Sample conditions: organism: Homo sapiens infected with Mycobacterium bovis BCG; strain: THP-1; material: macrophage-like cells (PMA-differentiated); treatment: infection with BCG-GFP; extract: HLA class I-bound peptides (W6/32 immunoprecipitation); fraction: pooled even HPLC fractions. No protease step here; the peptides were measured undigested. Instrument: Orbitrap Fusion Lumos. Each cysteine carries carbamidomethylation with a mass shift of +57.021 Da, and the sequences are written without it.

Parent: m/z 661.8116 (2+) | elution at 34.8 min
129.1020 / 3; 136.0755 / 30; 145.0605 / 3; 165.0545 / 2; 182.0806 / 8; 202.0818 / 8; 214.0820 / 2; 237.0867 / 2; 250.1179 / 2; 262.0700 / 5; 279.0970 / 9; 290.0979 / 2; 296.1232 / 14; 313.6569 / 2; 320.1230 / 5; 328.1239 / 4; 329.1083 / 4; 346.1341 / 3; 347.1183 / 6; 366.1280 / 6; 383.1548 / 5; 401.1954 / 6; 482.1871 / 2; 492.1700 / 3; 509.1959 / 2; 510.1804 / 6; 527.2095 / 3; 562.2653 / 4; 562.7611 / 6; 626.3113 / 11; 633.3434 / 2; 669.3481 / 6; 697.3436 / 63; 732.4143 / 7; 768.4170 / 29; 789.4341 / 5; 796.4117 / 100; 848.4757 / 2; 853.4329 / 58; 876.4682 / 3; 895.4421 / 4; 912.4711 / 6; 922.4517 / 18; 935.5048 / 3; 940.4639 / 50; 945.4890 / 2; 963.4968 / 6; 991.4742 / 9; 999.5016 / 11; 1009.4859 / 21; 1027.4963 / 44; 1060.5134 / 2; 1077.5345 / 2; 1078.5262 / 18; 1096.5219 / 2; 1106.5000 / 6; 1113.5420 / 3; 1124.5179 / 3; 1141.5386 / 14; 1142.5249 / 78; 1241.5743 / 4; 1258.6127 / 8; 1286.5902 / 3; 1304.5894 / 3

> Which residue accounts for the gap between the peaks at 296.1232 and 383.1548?
The gap comes to 87.0316. The residue that fits is serine (S), residue mass 87.0320.

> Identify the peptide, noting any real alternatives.
M[Oxidation]PRPQAVGSSNY
Probability correct: 0.99
Other contenders: none

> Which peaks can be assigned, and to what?
| m/z | ion |
|---|---|
| 136.08 | Y immonium |
| 145.06 | internal GS |
| 182.08 | y1 |
| 202.08 | internal SN |
| 279.10 | y2-NH3 |
| 296.12 | y2 |
| 346.13 | internal GSSN |
| 366.13 | y3-NH3 |
| 383.15 | y3 |
| 401.20 | b3 |
| 509.20 | y5-H2O |
| 510.18 | y5-NH3 |
| 527.21 | y5 |
| 562.27 | b11-H2O^2+ |
| 562.76 | b11-NH3^2+ |
| 626.31 | b5 |
| 633.34 | b6-CH4SO |
| 669.35 | a6 |
| 697.34 | b6 |
| 732.41 | b7-CH4SO |
| 768.42 | a7 |
| 789.43 | b8-CH4SO |
| 796.41 | b7 |
| 853.43 | b8 |
| 876.47 | b9-CH4SO |
| 912.47 | a9 |
| 922.45 | b9-H2O |
| 940.46 | b9 |
| 963.50 | b10-CH4SO |
| 999.50 | a10 |
| 1009.49 | b10-H2O |
| 1027.50 | b10 |
| 1060.51 | y10-H2O |
| 1077.53 | b11-CH4SO |
| 1078.53 | y10 |
| 1113.54 | a11 |
| 1124.52 | b11-NH3 |
| 1141.54 | b11 |

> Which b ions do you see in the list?
b3, b5, b6, b7, b8, b9, b10 and b11.

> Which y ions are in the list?
y1, y2, y3, y5 and y10.

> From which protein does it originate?
BRISC complex subunit Abraxas 2 (ABRAXAS2, Q15018, Homo sapiens), residues 331 to 342.